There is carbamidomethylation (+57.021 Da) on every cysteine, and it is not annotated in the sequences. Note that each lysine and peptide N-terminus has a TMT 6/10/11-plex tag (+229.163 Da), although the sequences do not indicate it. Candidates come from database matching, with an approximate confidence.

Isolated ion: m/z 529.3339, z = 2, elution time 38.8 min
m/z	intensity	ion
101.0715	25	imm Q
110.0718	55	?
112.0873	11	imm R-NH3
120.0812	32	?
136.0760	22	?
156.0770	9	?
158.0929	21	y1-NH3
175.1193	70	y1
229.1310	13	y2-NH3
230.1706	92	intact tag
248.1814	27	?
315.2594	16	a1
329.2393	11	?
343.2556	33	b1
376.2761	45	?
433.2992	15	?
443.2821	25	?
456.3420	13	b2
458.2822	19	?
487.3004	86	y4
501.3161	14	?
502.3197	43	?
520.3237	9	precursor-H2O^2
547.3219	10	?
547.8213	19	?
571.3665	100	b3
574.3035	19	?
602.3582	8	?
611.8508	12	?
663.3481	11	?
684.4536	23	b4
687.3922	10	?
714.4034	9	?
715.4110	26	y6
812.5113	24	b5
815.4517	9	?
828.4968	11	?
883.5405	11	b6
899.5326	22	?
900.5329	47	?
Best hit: LLDLQAR, probability 98%
Elemental formula: C44[13C]4H85N12[15N]O13
Monoisotopic mass: 1056.6494 Da
Precursor error: +3.6 ppm
Intensity explained: 53%
From protein: Spectrin repeat containing, nuclear envelope family member 3 (Syne3, A0ABK0KWW8)

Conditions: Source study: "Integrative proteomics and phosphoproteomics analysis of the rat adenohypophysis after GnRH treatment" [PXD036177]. Source organism: Rattus norvegicus. Conditions of this sample: material: adenohypophysis; multiplexed conditions: negative control and GnRH (gonadorelin) treated. Proteins were digested with trypsin. Instrument: Q Exactive HF, HCD.